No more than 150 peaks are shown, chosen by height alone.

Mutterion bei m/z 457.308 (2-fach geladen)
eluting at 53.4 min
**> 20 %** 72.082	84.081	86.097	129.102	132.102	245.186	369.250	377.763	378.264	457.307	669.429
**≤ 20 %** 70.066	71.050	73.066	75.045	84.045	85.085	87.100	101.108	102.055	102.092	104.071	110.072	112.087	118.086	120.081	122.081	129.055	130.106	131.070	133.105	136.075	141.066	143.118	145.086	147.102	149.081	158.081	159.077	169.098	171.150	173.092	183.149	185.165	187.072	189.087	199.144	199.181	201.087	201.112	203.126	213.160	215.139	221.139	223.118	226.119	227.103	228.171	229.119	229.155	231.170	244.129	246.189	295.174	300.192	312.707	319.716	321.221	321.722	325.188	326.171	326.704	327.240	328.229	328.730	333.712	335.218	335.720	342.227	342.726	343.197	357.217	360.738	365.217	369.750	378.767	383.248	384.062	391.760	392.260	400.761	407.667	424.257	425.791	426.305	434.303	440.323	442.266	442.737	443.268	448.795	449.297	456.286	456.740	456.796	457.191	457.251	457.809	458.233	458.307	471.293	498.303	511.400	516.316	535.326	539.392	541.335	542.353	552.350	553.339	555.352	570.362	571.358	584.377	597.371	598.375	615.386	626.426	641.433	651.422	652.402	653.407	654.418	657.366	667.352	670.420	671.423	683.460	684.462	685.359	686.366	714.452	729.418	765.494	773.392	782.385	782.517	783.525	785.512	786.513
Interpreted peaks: 132.10 (y1), 245.19 (y2), 785.51 (y7), 244.13 (b2), 343.20 (b3), 471.29 (b4), 570.36 (b5), 669.43 (b6), 335.22 (b6(2+)), 782.52 (b7), 391.76 (b7(2+)), 226.12 (b2-H2O), 227.10 (b2-NH3), 325.19 (b3-H2O), 326.17 (b3-NH3), 552.35 (b5-H2O), 553.34 (b5-NH3), 651.42 (b6-H2O), 652.40 (b6-NH3), 326.70 (b6-NH3(2+)), 765.49 (b7-NH3), 383.25 (b7-NH3(2+)), 101.11 (a1), 641.43 (a6), 448.80 (prec-NH3(2+)), 457.31 (prec(2+)), 171.15 (internal VV-CO), 185.17 (internal VI-CO), 199.14 (internal VV), 213.16 (internal VI), 228.17 (internal VK), 327.24 (internal VKV), 426.31 (internal VKVV), 440.32 (internal KVVI), 442.27 (internal DVKV), 72.08 (V immonium), 84.08 (K-NH3 immonium), 86.10 (L/I immonium), 85.09 (K-NH3 immonium+i), 87.10 (L/I immonium+i), 133.11 (y1+i), 246.19 (y2+i), 335.72 (b6(2+)+i), 392.26 (b7(2+)+i), 443.27 (internal DVKV+i), 449.30 (prec-NH3(2+)+i), 457.81 (prec(2+)+i), 458.31 (prec(2+)+2i), 653.41 (b6-NH3+i), 783.53 (b7+i), 786.51 (y7+i)
Proposed peptides: {"KDVKVVIL": "99%"}
Monoisotopic mass: 912.6008 Da; Share of listed intensity explained: 53%; Cleavages seen: 7 of 7; Protein match: Uracil-DNA glycosylase (UNG, P13051); Location: 144-151; Protein's organism: Homo sapiens; Order not fixed by the main ion series: none

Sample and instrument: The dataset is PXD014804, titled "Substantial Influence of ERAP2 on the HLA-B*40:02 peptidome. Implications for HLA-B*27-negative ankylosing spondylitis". organism=Homo sapiens. The sample: strain: HMy2.C1R transfected with HLA-B*40:02; material: B lymphoblastoid cells; extract: HLA class I-bound peptides (W6/32 immunoaffinity, acid elution). Take into account that no protease digestion was applied to these peptides. Setup: Q Exactive, HCD.